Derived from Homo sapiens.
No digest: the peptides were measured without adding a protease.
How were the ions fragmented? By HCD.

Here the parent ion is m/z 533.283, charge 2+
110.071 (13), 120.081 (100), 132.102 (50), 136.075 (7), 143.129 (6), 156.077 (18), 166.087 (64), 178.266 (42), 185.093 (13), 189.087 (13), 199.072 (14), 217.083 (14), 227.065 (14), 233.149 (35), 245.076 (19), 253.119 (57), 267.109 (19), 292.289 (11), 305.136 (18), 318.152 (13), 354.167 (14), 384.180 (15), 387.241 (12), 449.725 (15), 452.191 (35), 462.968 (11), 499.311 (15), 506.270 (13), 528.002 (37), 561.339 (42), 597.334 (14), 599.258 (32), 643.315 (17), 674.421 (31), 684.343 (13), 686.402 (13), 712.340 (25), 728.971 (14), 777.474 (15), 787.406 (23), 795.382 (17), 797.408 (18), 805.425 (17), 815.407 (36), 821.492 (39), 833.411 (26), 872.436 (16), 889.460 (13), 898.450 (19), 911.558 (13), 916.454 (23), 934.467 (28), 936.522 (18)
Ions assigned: 132.102 = y1; 233.149 = y2; 561.339 = y5; 674.421 = y6; 821.492 = y7; 936.522 = y8; 245.076 = b2; 833.411 = b7; 934.467 = b8; 227.065 = b2-H2O; 643.315 = b5-H2O; 815.407 = b7-H2O; 916.454 = b8-H2O; 217.083 = a2; 805.425 = a7; 120.081 = imm F
Sequences that fit:
  EDFLRATTL (0.99)
Chemical formula: C47H76N12O16
Theoretical neutral mass: 1064.5502 Da
Intensity explained: 41%
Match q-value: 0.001
Neutral mass: 1064.551 Da
Stretches of unproven order: R5-T7
Probably co-isolated: NAHEFITSF (2+), giving 166.087 = y1; 253.119 = y2; 354.167 = y3; 452.191 = b4; 599.258 = b5; 712.340 = b6